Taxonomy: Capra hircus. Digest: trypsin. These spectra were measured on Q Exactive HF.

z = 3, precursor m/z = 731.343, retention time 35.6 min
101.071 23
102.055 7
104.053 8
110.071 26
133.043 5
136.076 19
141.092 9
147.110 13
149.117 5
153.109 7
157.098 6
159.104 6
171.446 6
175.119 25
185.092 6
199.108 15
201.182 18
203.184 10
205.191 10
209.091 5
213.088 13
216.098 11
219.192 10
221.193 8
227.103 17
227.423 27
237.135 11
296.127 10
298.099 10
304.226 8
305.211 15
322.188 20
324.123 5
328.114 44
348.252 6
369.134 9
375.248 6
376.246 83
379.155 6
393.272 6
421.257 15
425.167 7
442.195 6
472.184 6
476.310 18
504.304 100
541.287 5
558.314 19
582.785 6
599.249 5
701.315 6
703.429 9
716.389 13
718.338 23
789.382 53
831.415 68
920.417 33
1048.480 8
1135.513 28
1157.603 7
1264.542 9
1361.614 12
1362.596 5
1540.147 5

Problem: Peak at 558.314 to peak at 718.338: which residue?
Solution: It works out to 160.024, which fits cysteine (C) with carbamidomethylation (residue mass 160.031).

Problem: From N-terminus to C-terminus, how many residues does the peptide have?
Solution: 16 residues.

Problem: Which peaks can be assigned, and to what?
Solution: y1 = 175.119, y2 = 322.188, y3 = 421.257, y4 = 558.314, y5 = 718.338, y6 = 789.382, y7 = 920.417, y8 = 1048.480, y9 = 1135.513, y10 = 1264.542, y11 = 1361.614, b1 = 376.246, b2 = 504.304, b4 = 716.389, b5 = 831.415, y4-NH3 = 541.287, y5-NH3 = 701.315, a1 = 348.252, a2 = 476.310, int PD-CO = 185.092, int PE-CO = 199.108, int PE-H2O = 209.091, int PD = 213.088, int SQ = 216.098, int PE = 227.103, int HV = 237.135, int C[+57.0215]H = 298.099, int PDD = 328.114, int AC[+57.0215]H = 369.134, int PDDP = 425.167, int PESQ = 442.195, Q immonium = 101.071, E immonium = 102.055, M immonium = 104.053, H immonium = 110.071, C(cam) immonium = 133.043, tag ion = 305.211

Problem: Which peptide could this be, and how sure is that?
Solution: [+304.2054]-AQPDDPESQMAC[+57.0215]HVFR
Posterior probability: 0.99

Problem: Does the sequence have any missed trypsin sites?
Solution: None.

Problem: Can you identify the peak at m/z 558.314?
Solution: The peak at m/z 558.314 comes from y4, that is, the last 4 residues (HVFR), charge 1+.

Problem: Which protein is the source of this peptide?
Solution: TBC1 domain family member 4 (A0A8C2NU47), residues 144 to 159.